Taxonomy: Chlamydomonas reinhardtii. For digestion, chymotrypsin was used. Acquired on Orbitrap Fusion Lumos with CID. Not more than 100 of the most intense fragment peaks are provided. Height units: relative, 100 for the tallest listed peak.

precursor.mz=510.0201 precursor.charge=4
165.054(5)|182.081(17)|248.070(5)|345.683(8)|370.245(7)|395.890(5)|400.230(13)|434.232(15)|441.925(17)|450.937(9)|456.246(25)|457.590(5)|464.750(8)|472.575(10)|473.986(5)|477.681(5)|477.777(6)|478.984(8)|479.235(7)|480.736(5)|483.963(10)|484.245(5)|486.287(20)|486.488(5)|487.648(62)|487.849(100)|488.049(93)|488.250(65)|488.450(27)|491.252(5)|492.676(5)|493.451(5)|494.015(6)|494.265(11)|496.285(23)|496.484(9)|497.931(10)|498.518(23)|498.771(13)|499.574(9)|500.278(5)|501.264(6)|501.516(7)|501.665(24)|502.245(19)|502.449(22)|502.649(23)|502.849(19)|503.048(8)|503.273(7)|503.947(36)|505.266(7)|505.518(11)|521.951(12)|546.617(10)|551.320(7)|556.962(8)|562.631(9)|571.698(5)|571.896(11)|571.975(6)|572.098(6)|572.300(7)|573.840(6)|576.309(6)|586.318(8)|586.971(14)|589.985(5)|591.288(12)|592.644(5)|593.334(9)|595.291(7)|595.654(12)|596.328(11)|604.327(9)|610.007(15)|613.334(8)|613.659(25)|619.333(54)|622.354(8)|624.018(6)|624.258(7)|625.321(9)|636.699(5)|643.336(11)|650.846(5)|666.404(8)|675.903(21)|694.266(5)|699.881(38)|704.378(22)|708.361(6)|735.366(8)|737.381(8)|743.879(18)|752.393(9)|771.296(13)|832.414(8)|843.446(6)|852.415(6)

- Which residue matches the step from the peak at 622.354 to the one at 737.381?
  Here the gap is 115.027, a match for aspartate (D) with its residue mass of 115.027.

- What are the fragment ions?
  182.08 y1 +Y
551.32 y5
622.35 y6 +A
737.38 y7 +D
852.42 y8 +D
704.38 y14^2+
546.62 y16^3+ +TE
400.23 b3 +KRD
593.33 b11^2+
395.89 b11^3+
650.85 b12^2+ +D
434.23 b12^3+
708.36 b13^2+ +D
472.58 b13^3+
743.88 b14^2+ +A
571.98 b16^3+ +KV
595.65 b17^3+ +A
619.33 b18^3+ +A
735.37 b14-NH3^2+
505.52 parent-H2O^4+

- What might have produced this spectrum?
  KRDTEGSIKAVDDAKVAAY
Est. probability: 0.99

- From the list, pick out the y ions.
  y1, y5, y6, y7, y8, y14 and y16.